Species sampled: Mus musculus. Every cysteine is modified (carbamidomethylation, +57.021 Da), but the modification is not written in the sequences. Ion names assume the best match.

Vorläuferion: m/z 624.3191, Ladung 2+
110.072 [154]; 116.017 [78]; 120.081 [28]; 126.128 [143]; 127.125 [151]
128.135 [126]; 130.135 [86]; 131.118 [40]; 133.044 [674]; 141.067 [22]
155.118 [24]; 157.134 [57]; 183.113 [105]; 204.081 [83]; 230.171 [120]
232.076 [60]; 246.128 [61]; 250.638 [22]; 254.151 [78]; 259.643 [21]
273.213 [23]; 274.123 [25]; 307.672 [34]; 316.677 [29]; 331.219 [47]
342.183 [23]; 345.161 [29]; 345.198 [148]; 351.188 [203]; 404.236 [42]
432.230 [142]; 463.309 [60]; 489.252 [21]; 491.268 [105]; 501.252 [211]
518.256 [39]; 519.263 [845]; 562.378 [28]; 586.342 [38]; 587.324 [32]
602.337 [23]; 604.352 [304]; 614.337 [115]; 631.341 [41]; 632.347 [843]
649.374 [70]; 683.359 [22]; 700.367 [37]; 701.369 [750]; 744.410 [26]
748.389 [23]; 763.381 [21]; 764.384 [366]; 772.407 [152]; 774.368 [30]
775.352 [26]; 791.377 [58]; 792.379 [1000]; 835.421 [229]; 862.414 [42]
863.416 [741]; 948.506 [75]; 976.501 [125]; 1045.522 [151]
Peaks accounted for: none
Potential peptides: not identified